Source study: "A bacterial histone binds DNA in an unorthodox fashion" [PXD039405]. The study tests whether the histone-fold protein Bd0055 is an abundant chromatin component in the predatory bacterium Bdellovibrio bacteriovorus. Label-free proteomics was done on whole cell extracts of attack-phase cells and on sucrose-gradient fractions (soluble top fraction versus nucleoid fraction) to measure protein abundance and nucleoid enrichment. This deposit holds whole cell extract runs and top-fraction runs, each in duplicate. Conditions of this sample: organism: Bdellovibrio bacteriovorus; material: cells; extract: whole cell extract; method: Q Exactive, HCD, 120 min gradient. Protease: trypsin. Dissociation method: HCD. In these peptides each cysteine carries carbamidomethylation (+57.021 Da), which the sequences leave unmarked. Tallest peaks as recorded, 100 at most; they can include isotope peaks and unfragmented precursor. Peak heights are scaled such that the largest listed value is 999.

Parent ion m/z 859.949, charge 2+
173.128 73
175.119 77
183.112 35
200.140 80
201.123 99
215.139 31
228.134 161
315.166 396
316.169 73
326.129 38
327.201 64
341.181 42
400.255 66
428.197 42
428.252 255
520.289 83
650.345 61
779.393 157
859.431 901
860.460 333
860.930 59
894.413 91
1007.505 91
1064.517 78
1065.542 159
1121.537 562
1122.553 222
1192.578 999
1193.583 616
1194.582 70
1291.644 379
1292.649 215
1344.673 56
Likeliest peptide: SLNLVAGGLDESSSTIR
Conf.: very high, 99%
Competing matches: -
PTMs: none
Chemical formula: C71H123N21O28
Calculated monoisotopic mass: 1717.8846 Da
Backbone bonds with an ion: 11 of 16
Source protein: Chemotaxis protein (Bd0121, Q6MRG4)
Residues: 215-231
Interpreted peaks: a2 at 173.128; y1 at 175.119; b2-H2O at 183.112; LN-CO internal at 200.140; b2 at 201.123; TI internal at 215.139; LN internal at 228.134; b3 at 315.166; b3 iso1 at 316.169; NLV internal at 327.201; a4 at 400.255; b4 at 428.252; y6 at 650.345; y7 at 779.393; y8 at 894.413; y9 at 1007.505; y10 at 1064.517; y11 at 1121.537; y12 at 1192.578; y12 iso1 at 1193.583; y12 iso2 at 1194.582; y13 at 1291.644; y13 iso1 at 1292.649